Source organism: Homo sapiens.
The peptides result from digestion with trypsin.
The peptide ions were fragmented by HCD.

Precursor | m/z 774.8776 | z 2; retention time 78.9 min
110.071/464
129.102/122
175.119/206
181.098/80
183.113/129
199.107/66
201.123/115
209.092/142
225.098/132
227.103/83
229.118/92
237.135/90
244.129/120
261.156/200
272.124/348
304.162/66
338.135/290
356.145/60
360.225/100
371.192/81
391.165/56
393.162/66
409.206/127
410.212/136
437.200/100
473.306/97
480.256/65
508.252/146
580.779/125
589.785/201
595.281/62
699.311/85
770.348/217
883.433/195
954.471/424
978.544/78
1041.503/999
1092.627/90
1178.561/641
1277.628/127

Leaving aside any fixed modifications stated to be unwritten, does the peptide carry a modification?
Yes, it has carbamylation on the N-terminus.

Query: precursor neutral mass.
Computed: 1547.741 Da. Method: (m/z − 1.00728) × 2.

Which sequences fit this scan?
[Carbamyl]-DIVHSALAYTMER
Confidence: 99%

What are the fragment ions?
110.071: H immonium
175.119: y1
225.098: internal HS
237.135: internal VH
244.129: a2
272.124: b2
304.162: y2
371.192: b3
480.256: a4
508.252: b4
580.779: y10-H2O^2
589.785: y10^2
595.281: b5
699.311: y5
770.348: y6
883.433: y7
954.471: y8
1041.503: y9
1178.561: y10
1277.628: y11